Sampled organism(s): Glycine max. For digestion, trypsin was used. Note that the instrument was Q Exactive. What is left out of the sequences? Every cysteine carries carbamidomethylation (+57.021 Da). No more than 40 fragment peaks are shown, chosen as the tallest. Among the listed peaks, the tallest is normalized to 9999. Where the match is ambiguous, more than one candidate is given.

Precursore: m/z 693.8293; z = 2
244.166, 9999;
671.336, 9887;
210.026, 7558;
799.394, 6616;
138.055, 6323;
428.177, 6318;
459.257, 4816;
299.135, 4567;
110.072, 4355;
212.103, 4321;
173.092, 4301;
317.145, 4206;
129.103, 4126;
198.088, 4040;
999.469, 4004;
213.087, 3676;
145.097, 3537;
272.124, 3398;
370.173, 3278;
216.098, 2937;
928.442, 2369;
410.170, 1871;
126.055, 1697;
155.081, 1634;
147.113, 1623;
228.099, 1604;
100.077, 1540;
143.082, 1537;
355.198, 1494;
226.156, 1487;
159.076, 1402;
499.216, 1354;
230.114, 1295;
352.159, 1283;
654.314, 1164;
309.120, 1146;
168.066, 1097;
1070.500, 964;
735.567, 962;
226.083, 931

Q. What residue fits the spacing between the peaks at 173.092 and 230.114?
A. It works out to 57.022, which fits glycine (G) (residue mass 57.021).

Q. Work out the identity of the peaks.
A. 129.103 (y1-H2O) | 143.082 (int(AA)) | 145.097 (a2) | 147.113 (y1) | 155.081 (b2-H2O) | 159.076 (int(TG)) | 173.092 (b2) | 198.088 (int(SQ-H2O)) | 212.103 (b3-H2O) | 213.087 (int(PD)) | 216.098 (int(SQ)) | 226.156 (y2-H2O) | 230.114 (b3) | 244.166 (y2) | 272.124 (int(AAE)) | 299.135 (b4-H2O) | 317.145 (b4) | 355.198 (y3-NH3) | 370.173 (b5-H2O) | 428.177 (int(PDSQ)) | 459.257 (y4) | 654.314 (y6-NH3) | 671.336 (y6) | 799.394 (y8) | 928.442 (y9) | 999.469 (y10) | 1070.500 (y11)

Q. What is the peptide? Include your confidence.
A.
  ATGSAAEGAPDSQPK | confident, 99%

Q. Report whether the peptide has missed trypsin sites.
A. No, none.

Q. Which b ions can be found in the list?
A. b2, b3 and b4.

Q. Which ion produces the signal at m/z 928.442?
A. m/z 928.442: y9, the last 9 residues (EGAPDSQPK), charge 1+.

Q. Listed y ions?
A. y1, y2, y4, y6, y8, y9, y10 and y11.